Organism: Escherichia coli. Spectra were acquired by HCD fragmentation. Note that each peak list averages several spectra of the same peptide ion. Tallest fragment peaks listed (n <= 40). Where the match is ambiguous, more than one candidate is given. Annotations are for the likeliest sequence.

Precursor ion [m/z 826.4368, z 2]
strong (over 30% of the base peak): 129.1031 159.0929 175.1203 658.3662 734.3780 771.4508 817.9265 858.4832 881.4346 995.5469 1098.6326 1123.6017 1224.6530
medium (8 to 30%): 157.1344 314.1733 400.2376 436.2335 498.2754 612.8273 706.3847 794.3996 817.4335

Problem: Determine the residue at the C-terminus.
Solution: The residue is arginine (R).

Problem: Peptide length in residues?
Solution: It has 15 residues.

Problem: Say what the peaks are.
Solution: 175.1203 is y1 +R, 658.3662 is y6, 771.4508 is y7 +I, 858.4832 is y8 +S, 995.5469 is y9 +H, 498.2754 is y9++, 1123.6017 is y10 +Q, 1224.6530 is y11 +T, 612.8273 is y11++, 734.3780 is y13++ +GW, 794.3996 is b7, 881.4346 is b8 +S, 157.1344 is a2, 817.4335 is parent-H2O++, 817.9265 is parent-NH3++, 159.0929 is immonium W

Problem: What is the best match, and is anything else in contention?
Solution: ALGWTQHSIGAQNIR (confidence 99%)